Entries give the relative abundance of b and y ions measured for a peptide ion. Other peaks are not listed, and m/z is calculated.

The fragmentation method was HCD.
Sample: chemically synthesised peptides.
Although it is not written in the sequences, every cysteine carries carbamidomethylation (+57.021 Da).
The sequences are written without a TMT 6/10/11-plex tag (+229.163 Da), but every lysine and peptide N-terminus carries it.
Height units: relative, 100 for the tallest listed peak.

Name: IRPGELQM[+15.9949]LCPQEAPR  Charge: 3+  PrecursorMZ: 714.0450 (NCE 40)
(175.119, 29%) y1; (250.181, 5%) b2^2+; (272.172, 26%) y2; (327.218, 4%) b4^2+; (343.209, 43%) y3; (343.254, 15%) b1; (349.185, 10%) y6^2+; (391.740, 32%) b5^2+;
(429.200, 2%) y7^2+; (448.282, 12%) b6^2+; (472.251, 15%) y4; (499.355, 8%) b2; (512.311, 82%) b7^2+; (585.829, 17%) b8^2+; (600.310, 15%) y5; (642.371, 6%) b9^2+;
(653.430, 2%) b4; (697.363, 100%) y6; (722.386, 5%) b10^2+; (782.472, 21%) b5; (857.393, 40%) y7; (895.556, 11%) b6; (970.477, 21%) y8; (1023.615, 13%) b7;
(1170.650, 2%) b8

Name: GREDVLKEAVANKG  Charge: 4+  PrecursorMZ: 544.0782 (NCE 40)
(222.150, 5%) b2^2+; (286.671, 5%) b3^2+; (344.185, 100%) b4^2+; (393.719, 5%) b5^2+; (419.596, 3%) b7^3+; (433.297, 13%) y2; (450.261, 5%) b6^2+; (462.610, 26%) b8^3+;
(486.289, 26%) b9^3+; (519.312, 16%) b10^3+; (542.991, 11%) b11^3+; (547.340, 26%) y3; (581.005, 8%) b12^3+; (618.377, 39%) y4; (637.895, 8%) y8^2+; (687.362, 5%) b4;
(693.411, 8%) b8^2+; (694.437, 13%) y9^2+; (717.446, 13%) y5; (728.930, 8%) b9^2+; (743.971, 34%) y10^2+; (778.464, 5%) b10^2+; (788.483, 8%) y6; (801.485, 5%) y11^2+;
(813.983, 3%) b11^2+; (871.004, 5%) b12^2+; (899.515, 3%) b6; (917.525, 5%) y7

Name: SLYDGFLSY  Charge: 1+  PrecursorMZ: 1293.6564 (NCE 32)
(317.202, 21%) b1; (430.286, 29%) b2; (593.350, 22%) b3; (708.377, 100%) b4; (765.398, 39%) b5; (912.466, 59%) b6; (1025.551, 29%) b7; (1112.583, 13%) b8

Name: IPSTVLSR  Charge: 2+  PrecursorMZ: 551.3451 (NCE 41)
(175.119, 39%) y1; (262.151, 6%) y2; (343.254, 55%) b1; (375.235, 5%) y3; (474.303, 3%) y4; (527.339, 6%) b3; (575.351, 5%) y5; (628.387, 25%) b4;
(662.383, 10%) y6; (727.455, 19%) b5; (759.436, 100%) y7; (840.539, 3%) b6

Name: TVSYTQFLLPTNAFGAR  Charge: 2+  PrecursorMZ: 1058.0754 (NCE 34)
(175.119, 20%) y1; (246.156, 2%) y2; (303.178, 6%) y3; (331.218, 58%) b1; (430.286, 53%) b2; (450.246, 8%) y4; (517.318, 42%) b3; (521.283, 8%) y5;
(635.326, 5%) y6; (680.382, 29%) b4; (736.374, 4%) y7; (781.429, 25%) b5; (833.426, 100%) y8; (909.488, 34%) b6; (946.510, 38%) y9; (1056.556, 42%) b7;
(1059.595, 25%) y10; (1169.640, 47%) b8; (1206.663, 26%) y11; (1282.724, 47%) b9; (1334.722, 16%) y12; (1435.769, 22%) y13; (1598.833, 9%) y14; (1665.905, 1%) b13;
(1685.865, 16%) y15; (1784.933, 7%) y16

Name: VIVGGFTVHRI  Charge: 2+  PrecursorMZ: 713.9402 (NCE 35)
(288.203, 9%) y2; (329.239, 100%) b1; (425.262, 8%) y3; (442.323, 53%) b2; (524.330, 4%) y4; (541.391, 24%) b3; (570.342, 9%) b9^2+; (598.413, 9%) b4;
(625.378, 7%) y5; (648.393, 28%) b10^2+; (655.434, 7%) b5; (802.502, 10%) b6; (829.468, 4%) y7; (886.489, 33%) y8; (903.550, 24%) b7; (985.558, 39%) y9;
(1002.619, 9%) b8; (1098.642, 39%) y10

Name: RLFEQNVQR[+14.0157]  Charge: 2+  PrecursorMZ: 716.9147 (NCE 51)
(189.135, 100%) y1; (317.193, 8%) y2; (386.271, 29%) b1; (388.237, 27%) b4^2+; (416.262, 4%) y3; (452.266, 15%) b5^2+; (499.355, 5%) b2; (509.288, 14%) b6^2+;
(530.305, 3%) y4; (646.424, 7%) b3; (658.363, 6%) y5; (775.466, 27%) b4; (787.406, 2%) y6; (903.525, 7%) b5; (934.474, 3%) y7; (1017.568, 11%) b6;
(1047.558, 2%) y8

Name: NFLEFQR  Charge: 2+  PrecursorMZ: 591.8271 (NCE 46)
(175.119, 67%) y1; (303.178, 10%) y2; (344.213, 78%) b1; (450.246, 24%) y3; (491.282, 100%) b2; (579.289, 7%) y4; (604.366, 43%) b3; (692.373, 5%) y5;
(733.408, 38%) b4; (839.441, 5%) y6; (880.477, 2%) b5

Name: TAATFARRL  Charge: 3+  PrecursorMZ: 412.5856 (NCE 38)
(132.102, 1%) y1; (258.174, 3%) y4^2+; (288.203, 11%) y2; (331.218, 30%) b1; (331.708, 4%) y5^2+; (382.232, 2%) y6^2+; (402.255, 100%) b2; (417.751, 4%) y7^2+;
(453.269, 11%) y8^2+; (473.292, 80%) b3; (474.777, 8%) b7^2+; (574.340, 27%) b4; (662.410, 2%) y5; (721.408, 4%) b5; (763.457, 2%) y6; (792.445, 3%) b6;
(834.494, 1%) y7; (905.532, 1%) y8

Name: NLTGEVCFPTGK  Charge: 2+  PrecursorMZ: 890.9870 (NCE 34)
(344.213, 41%) b1; (376.276, 24%) y1; (433.297, 23%) y2; (457.297, 36%) b2; (534.345, 6%) y3; (558.345, 30%) b3; (615.366, 8%) b4; (631.398, 100%) y4;
(744.409, 48%) b5; (778.466, 30%) y5; (843.477, 31%) b6; (938.497, 38%) y6; (1003.508, 36%) b7; (1037.565, 21%) y7; (1150.576, 29%) b8; (1166.608, 8%) y8;
(1223.629, 22%) y9; (1324.677, 22%) y10; (1348.677, 5%) b10; (1437.761, 8%) y11

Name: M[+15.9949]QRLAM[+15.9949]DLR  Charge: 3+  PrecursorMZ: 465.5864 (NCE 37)
(175.119, 15%) y1; (288.203, 100%) y2; (331.186, 1%) b3^2+; (377.206, 1%) b1; (403.230, 4%) y3; (423.247, 45%) b5^2+; (505.264, 2%) b2; (509.777, 1%) y8^2+;
(550.265, 1%) y4; (554.278, 3%) b7^2+; (621.302, 2%) y5

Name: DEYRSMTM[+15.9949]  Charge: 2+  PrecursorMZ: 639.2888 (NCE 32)
(166.053, 48%) y1; (267.101, 48%) y2; (345.197, 58%) b1; (397.206, 61%) b4^2+; (398.141, 5%) y3; (440.722, 27%) b5^2+; (474.240, 83%) b2; (506.242, 27%) b6^2+;
(556.766, 100%) b7^2+; (637.303, 27%) b3; (641.275, 3%) y5; (793.404, 4%) b4; (804.338, 24%) y6; (933.380, 19%) y7; (1011.477, 3%) b6; (1112.524, 7%) b7

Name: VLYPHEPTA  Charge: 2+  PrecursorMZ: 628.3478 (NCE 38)
(191.103, 19%) y2; (288.155, 35%) y3; (329.239, 14%) b1; (417.198, 1%) y4; (420.252, 18%) b5^2+; (442.323, 38%) b2; (484.774, 11%) b6^2+; (533.300, 5%) b7^2+;
(605.386, 100%) b3; (651.310, 1%) y6; (702.439, 7%) b4; (839.498, 9%) b5; (968.540, 6%) b6

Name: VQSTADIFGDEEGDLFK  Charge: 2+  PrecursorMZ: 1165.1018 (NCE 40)
(329.239, 54%) b1; (376.276, 62%) y1; (457.297, 47%) b2; (523.344, 31%) y2; (544.329, 22%) b3; (636.428, 45%) y3; (645.377, 19%) b4; (716.414, 13%) b5;
(751.455, 5%) y4; (808.477, 17%) y5; (831.441, 100%) b6; (937.519, 6%) y6; (944.525, 21%) b7; (1066.562, 12%) y7; (1091.593, 10%) b8; (1148.615, 3%) b9;
(1181.589, 3%) y8; (1238.610, 6%) y9; (1263.642, 9%) b10; (1385.679, 7%) y10; (1498.763, 5%) y11; (1693.775, 5%) b14; (1872.906, 2%) y15